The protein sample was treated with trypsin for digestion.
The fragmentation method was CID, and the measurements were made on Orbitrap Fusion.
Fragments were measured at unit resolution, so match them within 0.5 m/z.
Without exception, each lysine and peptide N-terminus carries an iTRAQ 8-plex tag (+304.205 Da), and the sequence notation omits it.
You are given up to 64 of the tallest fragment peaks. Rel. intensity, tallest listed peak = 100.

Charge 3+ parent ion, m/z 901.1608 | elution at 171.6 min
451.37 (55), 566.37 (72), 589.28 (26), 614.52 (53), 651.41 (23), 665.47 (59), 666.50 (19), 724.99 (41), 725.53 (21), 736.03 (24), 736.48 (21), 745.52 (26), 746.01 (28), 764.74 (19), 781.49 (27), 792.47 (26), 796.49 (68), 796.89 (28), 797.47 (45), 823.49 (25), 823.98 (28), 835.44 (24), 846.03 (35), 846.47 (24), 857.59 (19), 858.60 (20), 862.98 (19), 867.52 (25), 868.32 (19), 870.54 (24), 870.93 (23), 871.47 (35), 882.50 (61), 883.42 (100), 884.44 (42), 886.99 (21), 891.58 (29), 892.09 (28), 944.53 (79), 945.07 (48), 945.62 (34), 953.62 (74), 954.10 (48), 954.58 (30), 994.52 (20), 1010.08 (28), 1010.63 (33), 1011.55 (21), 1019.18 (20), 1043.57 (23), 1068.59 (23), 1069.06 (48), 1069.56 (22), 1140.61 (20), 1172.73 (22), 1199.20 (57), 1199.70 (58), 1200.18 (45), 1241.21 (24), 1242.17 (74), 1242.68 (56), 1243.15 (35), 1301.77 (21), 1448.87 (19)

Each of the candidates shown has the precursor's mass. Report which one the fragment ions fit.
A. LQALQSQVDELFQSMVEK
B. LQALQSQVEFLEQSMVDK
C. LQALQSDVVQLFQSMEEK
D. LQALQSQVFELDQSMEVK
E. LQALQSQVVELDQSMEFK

B, peptide LQALQSQVEFLEQSMVDK.

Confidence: 99%
Interpreted peaks:
y1: 451.37
y2: 566.37
b9^2+: 651.41
y3: 665.47
y3 M+1: 666.50
b10^2+: 724.99
b11^2+: 781.49
y4: 796.49
b12^2+: 846.03
b5: 858.60
y5: 883.42
y5 M+1: 884.44
b14-18^2+: 944.53
b14^2+: 953.62
y6-17: 994.52
b15-18^2+: 1010.08
y6: 1011.55
b15^2+: 1019.18
b16^2+: 1069.06
y7: 1140.61
b8: 1172.73
b9: 1301.77
b10: 1448.87